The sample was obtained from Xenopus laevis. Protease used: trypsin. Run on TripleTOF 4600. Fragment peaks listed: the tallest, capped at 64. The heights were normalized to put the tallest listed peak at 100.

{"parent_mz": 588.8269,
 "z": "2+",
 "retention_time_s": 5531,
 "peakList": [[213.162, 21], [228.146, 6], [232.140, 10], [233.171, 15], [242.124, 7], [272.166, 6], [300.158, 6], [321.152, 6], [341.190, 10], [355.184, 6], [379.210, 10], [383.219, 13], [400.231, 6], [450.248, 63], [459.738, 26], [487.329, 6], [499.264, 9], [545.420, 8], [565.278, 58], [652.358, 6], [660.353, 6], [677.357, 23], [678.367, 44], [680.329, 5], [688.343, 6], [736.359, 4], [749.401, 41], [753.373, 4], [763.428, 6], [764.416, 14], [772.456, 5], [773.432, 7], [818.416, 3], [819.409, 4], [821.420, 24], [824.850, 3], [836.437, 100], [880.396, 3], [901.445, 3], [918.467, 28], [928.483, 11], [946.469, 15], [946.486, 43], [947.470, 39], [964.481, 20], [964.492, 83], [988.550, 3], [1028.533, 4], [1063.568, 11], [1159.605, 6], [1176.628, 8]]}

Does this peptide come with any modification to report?
The answer is no.

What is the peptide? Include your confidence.
LVQSALDAFGR (prob. 99%)

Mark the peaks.
232.140 is y2+ | 379.210 is y3+ | 450.248 is y4+ | 565.278 is y5+ | 678.367 is y6+ | 749.401 is y7+ | 836.437 is y8+ | 964.481 is y9+ | 1063.568 is y10+ | 213.162 is b2+ | 660.353 is y6-H2O+ | 818.416 is y8-H2O+ | 819.409 is y8-NH3+ | 946.469 is y9-H2O+ | 947.470 is y9-NH3+ | 928.483 is b9-NH3+ | 300.158 is internal-ALD

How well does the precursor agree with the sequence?
The computed m/z is 588.8222; the error is therefore +8.0 ppm.

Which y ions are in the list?
y2, y3, y4, y5, y6, y7, y8, y9 and y10.

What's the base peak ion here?
The ion observed at m/z 836.437 is y8+. It represents the last 8 residues (SALDAFGR), charge 1+.

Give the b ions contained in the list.
b2.